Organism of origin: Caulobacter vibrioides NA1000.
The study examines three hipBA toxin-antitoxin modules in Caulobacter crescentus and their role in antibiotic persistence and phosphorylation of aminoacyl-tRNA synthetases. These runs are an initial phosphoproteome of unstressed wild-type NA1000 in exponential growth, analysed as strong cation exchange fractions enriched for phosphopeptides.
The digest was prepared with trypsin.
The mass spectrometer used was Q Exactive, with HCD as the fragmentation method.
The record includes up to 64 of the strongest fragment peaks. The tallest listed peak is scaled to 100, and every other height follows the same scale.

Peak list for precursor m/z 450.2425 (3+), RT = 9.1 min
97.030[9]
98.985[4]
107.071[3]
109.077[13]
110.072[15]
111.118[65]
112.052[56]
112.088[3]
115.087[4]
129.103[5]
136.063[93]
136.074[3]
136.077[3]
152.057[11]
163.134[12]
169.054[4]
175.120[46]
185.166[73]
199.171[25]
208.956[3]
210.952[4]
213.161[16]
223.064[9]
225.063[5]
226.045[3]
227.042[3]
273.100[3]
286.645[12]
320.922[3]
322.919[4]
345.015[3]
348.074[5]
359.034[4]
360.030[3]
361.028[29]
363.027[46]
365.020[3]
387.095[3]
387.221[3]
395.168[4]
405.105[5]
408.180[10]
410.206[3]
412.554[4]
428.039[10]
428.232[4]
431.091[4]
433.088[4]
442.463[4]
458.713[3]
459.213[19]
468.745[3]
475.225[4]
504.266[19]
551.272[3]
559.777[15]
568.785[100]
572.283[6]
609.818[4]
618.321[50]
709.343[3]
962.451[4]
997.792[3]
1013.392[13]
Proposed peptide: IVEAARHPNADR
Estimated confidence: 0.99
Alternatives: none close
Modifications: none
Calculated mass: 1347.7007 Da
Error: +3.6 ppm
Matched intensity: 40%
Bonds covered: 8 of 11
Observed mass: 1347.706 Da
Marked peaks:
568.79 y10++
185.17 a2
618.32 y11++
175.12 y1
504.27 y9++
213.16 b2
110.07 imm(H)
559.78 y10-H2O++
286.65 y5++
572.28 y5
475.23 y4
709.34 y6
468.75 y8++
112.09 imm(R-NH3)